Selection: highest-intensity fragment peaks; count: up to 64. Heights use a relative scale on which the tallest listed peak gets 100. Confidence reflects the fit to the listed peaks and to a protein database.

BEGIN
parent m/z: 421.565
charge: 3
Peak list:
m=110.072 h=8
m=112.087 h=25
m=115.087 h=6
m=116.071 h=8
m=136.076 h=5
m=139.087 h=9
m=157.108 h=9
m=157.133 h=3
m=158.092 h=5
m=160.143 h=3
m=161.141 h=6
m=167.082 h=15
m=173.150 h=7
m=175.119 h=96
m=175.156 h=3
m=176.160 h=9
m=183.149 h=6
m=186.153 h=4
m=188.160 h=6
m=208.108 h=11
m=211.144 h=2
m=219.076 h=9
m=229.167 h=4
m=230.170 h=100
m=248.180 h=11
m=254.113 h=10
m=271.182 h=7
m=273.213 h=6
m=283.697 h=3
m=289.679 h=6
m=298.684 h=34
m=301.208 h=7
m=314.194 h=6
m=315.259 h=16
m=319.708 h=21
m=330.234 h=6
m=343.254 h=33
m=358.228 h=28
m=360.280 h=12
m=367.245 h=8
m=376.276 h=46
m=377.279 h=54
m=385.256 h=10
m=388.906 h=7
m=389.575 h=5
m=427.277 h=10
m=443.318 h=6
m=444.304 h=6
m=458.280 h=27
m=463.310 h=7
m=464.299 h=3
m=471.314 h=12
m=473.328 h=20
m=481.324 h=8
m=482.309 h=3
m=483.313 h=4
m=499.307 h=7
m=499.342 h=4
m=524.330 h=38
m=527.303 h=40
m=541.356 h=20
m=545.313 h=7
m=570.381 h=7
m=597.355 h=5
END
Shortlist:
1. [TMT6plex]-IDS[Phospho]PPIRR: secure, 99%
Modified residues: a TMT 6/10/11-plex tag on the N-terminus and phosphorylation on S3
Elemental formula: C49[13C]4H93N15[15N]O17P
Cleavages seen: 6 of 7
Protein: SLIT-ROBO Rho GTPase-activating protein 1 (SRGAP1, Q7Z6B7)
Residues: 930-937
Organism: Homo sapiens
Observed mass: 1261.673 Da
Peaks accounted for: y1 = 175.12, y3 = 444.30, y4 = 541.36, y4^2 = 271.18, y5^2 = 319.71, b1 = 343.25, b2 = 458.28, y1-18 = 157.11, y1-17 = 158.09, y2-17 = 314.19, y3-17 = 427.28, y4-17 = 524.33, b3-98 = 527.30, a1 = 315.26, precursor-98^3 = 388.91, internal PIR = 367.25, internal PPIR = 464.30, R-17 immonium = 112.09, whole tag = 230.17

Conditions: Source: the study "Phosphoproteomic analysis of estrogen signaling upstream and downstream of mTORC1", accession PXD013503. Taxon: Homo sapiens. Recorded for this sample: strain: MCF-7; material: cells; mixed conditions: estrogen; estrogen plus rapamycin. The mass spectrometer used for acquisition was Q Exactive.